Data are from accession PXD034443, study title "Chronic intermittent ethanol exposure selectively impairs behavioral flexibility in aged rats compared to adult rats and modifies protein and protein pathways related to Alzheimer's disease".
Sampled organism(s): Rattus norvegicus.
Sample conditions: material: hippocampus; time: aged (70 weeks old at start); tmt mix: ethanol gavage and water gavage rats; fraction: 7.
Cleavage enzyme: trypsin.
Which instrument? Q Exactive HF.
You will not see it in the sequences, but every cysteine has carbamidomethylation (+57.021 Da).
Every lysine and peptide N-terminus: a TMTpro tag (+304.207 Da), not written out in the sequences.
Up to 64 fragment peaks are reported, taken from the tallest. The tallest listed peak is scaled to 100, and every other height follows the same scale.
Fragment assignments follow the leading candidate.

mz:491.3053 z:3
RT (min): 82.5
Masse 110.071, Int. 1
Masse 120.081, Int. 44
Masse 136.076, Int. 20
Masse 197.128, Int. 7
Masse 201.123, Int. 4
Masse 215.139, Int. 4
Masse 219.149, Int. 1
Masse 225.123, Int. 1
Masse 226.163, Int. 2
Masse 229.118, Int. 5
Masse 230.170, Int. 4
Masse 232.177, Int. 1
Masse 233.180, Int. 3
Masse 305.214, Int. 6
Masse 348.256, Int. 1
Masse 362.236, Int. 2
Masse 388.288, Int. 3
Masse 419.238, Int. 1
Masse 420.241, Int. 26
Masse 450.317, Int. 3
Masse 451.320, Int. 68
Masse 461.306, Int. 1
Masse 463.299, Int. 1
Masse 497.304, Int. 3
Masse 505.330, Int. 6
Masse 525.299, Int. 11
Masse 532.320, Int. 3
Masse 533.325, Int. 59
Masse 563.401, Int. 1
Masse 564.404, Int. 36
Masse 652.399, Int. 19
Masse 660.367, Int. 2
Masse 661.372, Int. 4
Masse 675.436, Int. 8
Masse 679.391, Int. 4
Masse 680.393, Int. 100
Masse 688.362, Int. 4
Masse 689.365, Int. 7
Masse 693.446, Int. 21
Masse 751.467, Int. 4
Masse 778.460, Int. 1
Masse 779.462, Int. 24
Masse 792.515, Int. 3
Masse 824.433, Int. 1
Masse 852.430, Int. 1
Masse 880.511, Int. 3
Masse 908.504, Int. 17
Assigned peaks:
* 680.393 = b3
* 451.320 = y1
* 533.325 = b2
* 120.081 = imm F
* 564.404 = y2
* 420.241 = b1
* 779.462 = b4
* 693.446 = y3
* 652.399 = a3
* 908.504 = b5
* 675.436 = y3-H2O
* 505.330 = a2
* 305.214 = cleaved tag
* 229.118 = int. VE
* 751.467 = a4
* 201.123 = int. VE-CO
* 792.515 = y4
* 880.511 = a5
* 226.163 = y1^2+
Best candidate: DLFVELK
Reliability: 99%
Close rivals: none close
Mods: only the fixed ones
Formula: C57[13C]14H116N10[15N]4O18
Monoisotopic mass: 1470.8943 Da
Error: -0.2 ppm
Matched intensity: 82%
Cleavages seen: 6 of 6
Source protein: Glypican 4 (Gpc4, Q642B0)
Location: 141-147
Organism: Rattus norvegicus
Observed mass: 1470.894 Da